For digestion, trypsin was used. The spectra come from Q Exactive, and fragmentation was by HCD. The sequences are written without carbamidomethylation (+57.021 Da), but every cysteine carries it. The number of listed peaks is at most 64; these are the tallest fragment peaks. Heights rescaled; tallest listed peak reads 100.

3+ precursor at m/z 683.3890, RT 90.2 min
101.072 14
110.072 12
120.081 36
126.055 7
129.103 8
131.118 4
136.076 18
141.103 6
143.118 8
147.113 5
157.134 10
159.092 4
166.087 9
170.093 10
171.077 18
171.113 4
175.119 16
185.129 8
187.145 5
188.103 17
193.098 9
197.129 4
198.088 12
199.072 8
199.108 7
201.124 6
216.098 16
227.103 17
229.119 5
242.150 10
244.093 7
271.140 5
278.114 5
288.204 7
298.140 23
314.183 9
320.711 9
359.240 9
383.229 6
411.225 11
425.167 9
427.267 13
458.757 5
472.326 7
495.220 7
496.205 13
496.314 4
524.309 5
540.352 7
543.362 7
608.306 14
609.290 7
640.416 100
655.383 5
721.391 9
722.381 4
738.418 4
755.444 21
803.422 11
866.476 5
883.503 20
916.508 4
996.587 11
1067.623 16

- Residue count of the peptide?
  It has 18 residues.

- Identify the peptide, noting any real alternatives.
  #1 QSPEALLK[+114.0429]ALQDPALALR (very high, 99%)

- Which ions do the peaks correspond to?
  y1 +R at 175.119; y2 +L at 288.204; y3 +A at 359.240; y4 +L at 472.326; y5 +A at 543.362; y6 +P at 640.416; y6²⁺ at 320.711; y7 +D at 755.444; y8 +Q at 883.503; y9 +L at 996.587; y10 +A at 1067.623; y11²⁺ +K[+114.0429] at 655.383; b2 +QS at 216.098; y7-NH3 at 738.418; y8-NH3 at 866.476; b2-H2O at 198.088; b2-NH3 at 199.072; b4-NH3 at 425.167; b5-H2O at 495.220; b5-NH3 at 496.205; b6-H2O at 608.306; b6-NH3 at 609.290; b7-H2O at 721.391; a1 at 101.072; a2 at 188.103; internal-AL-CO at 157.134; internal-AL at 185.129; internal-PE-CO at 199.108; internal-PE at 227.103; internal-LQ at 242.150; internal-QD at 244.093; internal-PEA at 298.140; internal-K[+114.0429]A at 314.183; internal-PEAL at 411.225; internal-LK[+114.0429]A at 427.267; internal-PEALL at 524.309; internal-ALLK[+114.0429] at 540.352

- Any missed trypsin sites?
  No, none.

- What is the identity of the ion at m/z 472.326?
  m/z 472.326 is y4: the last 4 residues (LALR), charge 1+.

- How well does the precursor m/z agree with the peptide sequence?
  Theory gives m/z 683.3881; the error is then +1.3 ppm.